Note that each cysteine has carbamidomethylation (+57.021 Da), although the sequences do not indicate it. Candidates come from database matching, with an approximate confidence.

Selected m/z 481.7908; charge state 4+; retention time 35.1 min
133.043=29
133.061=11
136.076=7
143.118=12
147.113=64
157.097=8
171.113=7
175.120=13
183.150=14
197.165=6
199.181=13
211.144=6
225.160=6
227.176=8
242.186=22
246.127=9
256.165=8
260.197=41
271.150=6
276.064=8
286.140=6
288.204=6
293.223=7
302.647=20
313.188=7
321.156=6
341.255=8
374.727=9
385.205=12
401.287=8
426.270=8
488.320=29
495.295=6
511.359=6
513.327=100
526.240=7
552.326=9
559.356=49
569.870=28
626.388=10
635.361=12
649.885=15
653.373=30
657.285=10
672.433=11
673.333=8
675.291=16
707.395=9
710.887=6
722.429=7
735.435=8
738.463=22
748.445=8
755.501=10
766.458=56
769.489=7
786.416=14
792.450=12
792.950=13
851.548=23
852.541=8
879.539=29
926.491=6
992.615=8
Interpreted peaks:
mz,ion
133.043,Imm-C(cam)
147.113,y1
225.160,b2-NH3
242.186,b2
260.197,y2
271.150,int GGR
286.140,int GLD
341.255,b3
385.205,int VGLD
511.359,b5
513.327,y10²⁺
569.870,y11²⁺
626.388,b6
649.885,y12²⁺
707.395,y13²⁺
755.501,y7
786.416,b7
792.450,y15²⁺
792.950,y15²⁺ M+1
Likeliest peptide: IKVGLDCLGGRPALTIIK
Match probability: 99%
Formula: C86H154N24O23S | Calculated mass: 1923.1339 Da | Precursor error: +0.1 ppm | Explained intensity: 42% | Cleavages seen: 9 of 17 | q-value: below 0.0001 | Protein's organism: Echinococcus multilocularis | Observed mass: 1923.134 Da | Residues the ladder does not order: I1-K2, G4-L5, G9-R11, P12-I16

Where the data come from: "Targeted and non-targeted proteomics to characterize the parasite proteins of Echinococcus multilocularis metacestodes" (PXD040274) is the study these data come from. The sample was sourced from Echinococcus multilocularis. Experimental condition: material: metacestode vesicle tissue; method: nanoLC C18, Q Exactive, data-dependent label-free. Protein cleavage by trypsin. Method used for fragmentation: HCD.